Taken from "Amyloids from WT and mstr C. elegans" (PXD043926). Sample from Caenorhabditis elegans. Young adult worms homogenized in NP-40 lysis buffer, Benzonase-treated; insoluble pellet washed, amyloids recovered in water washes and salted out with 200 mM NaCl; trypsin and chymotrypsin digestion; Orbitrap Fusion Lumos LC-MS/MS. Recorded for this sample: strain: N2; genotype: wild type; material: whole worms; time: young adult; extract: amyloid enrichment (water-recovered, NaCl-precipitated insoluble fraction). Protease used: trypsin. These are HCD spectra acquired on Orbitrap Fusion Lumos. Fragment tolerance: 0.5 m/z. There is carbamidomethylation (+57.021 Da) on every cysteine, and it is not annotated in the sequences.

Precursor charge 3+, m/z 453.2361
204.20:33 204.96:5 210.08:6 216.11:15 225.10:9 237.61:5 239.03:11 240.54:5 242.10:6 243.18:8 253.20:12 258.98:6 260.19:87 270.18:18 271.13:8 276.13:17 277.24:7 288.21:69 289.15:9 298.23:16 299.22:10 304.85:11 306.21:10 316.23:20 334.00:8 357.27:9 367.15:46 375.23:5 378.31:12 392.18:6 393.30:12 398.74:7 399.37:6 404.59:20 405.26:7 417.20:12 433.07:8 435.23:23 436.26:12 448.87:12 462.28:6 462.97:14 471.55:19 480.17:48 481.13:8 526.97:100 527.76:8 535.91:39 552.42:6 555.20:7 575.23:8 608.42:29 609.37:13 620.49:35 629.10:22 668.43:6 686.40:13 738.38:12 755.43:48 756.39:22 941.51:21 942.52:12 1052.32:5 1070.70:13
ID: TWEWFKLYGK
Probability: 99%
Calculated monoisotopic mass: 1356.6867 Da
Precursor mass error: -0.1 ppm
Matched intensity: 62%
Backbone bonds with an ion: 8 of 9
Measured neutral mass: 1356.686 Da
Stretches of unproven order: G9-K10
Fragment annotation: y2 (204.20) | a2 (260.19) | b2-H2O (270.18) | b2 (288.21) | y5^2 (304.85) | y3 (367.15) | y6^2 (378.31) | b3 (417.20) | y7^2 (471.55) | y4 (480.17) | y4 13C (481.13) | y8-H2O^2 (526.97) | y8^2 (535.91) | a4 (575.23) | y5 (608.42) | y5 13C (609.37) | y9^2 (629.10) | y6 (755.43) | y6 13C (756.39) | y7 (941.51) | y7 13C (942.52) | y8 (1070.70)